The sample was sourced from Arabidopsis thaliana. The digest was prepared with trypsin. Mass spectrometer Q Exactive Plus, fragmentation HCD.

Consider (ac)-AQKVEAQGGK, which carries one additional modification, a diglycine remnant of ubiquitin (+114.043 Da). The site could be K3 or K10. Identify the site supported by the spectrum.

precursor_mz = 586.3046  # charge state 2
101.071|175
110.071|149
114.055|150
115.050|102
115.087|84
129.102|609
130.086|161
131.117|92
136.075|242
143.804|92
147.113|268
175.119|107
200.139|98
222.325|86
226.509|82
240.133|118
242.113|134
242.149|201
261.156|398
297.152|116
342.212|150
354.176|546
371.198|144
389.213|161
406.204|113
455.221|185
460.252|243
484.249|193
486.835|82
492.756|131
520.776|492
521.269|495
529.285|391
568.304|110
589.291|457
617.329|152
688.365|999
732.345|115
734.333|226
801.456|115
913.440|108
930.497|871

K3 accounts for y(1) at 147.113, y(6) at 589.291 and y(7) at 688.365, which K10 cannot do. K3 carries the modification: (ac)-AQK(gg)VEAQGGK.

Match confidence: 99%
Fragment annotation:
mz,ion
101.071,immonium Q
114.055,b(1)
115.050,internal GG
129.102,y(1)-H2O
130.086,y(1)-NH3
147.113,y(1)
242.113,b(2)
261.156,y(3)
342.212,internal K(gg)V
389.213,y(4)
460.252,y(5)
484.249,b(3)
520.776,y(9)-H2O++
521.269,y(9)-NH3++
589.291,y(6)
688.365,y(7)
930.497,y(8)